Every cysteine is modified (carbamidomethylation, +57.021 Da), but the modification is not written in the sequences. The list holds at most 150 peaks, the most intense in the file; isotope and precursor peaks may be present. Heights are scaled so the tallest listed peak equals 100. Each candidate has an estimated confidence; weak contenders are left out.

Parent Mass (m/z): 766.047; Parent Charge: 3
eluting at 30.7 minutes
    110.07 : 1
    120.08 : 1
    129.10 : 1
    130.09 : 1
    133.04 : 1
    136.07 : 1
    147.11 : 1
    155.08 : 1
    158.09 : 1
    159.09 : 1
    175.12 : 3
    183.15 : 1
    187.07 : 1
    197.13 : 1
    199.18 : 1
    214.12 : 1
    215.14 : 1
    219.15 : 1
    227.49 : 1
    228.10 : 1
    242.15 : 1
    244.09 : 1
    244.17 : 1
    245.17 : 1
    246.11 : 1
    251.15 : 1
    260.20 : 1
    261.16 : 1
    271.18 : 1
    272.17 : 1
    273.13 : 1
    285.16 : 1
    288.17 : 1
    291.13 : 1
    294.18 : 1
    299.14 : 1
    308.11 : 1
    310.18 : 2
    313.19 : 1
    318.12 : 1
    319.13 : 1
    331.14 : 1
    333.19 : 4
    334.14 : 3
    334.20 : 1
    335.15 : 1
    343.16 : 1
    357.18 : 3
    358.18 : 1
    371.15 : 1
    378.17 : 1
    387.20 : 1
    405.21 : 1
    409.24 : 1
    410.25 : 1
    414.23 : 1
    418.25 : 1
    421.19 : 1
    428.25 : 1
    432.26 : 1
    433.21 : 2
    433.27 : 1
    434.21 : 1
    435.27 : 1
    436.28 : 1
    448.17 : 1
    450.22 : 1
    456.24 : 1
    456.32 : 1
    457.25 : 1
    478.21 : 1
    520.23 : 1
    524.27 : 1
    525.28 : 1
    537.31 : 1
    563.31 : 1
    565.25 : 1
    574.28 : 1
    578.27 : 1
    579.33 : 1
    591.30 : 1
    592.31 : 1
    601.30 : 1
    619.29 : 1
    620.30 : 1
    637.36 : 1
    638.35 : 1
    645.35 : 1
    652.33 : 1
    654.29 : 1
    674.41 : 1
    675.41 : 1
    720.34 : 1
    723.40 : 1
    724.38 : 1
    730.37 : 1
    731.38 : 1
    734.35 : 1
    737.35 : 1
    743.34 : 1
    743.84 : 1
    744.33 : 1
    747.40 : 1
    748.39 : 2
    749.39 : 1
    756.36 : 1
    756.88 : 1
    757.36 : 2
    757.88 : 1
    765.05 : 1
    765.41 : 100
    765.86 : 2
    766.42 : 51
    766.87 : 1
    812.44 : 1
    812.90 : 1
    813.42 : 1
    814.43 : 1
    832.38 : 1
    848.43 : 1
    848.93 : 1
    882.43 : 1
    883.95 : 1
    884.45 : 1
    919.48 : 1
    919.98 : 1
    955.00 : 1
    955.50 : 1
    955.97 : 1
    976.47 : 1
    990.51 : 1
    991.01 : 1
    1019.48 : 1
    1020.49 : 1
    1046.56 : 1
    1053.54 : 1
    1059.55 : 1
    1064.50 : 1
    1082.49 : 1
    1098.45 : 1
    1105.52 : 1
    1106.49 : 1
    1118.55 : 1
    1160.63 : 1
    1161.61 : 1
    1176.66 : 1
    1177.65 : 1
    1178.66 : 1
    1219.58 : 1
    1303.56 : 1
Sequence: SSAAAAAAAAGQIHHVTEN[Deamidated]GGLYK (80%)
Ions assigned: immonium H = 110.07, y1-H2O = 129.10, y1-NH3 = 130.09, immonium Y = 136.07, y1 = 147.11, b3-H2O = 228.10, b3 = 246.11, b4-H2O = 299.14, y2 = 310.18, y8-NH3^2 = 433.21, y5 = 537.31, b8 = 601.30, y11-H2O^2 = 619.29, y6 = 652.33, y15^2 = 812.90, y16^2 = 848.43, y16^2+i = 848.93, y8 = 882.43, y17^2 = 883.95, y17^2+i = 884.45, y18^2 = 919.48, y18^2+i = 919.98, y19^2 = 955.00, y19^2+i = 955.50, y20^2 = 990.51, y20^2+i = 991.01, y10 = 1118.55

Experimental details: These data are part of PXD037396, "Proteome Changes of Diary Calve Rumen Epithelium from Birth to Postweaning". Material from Bos taurus was analysed. Experimental condition: strain: Holstein; material: rumen epithelium. Cleaved with trypsin. The fragmentation method was HCD, and the measurements were made on Q Exactive HF.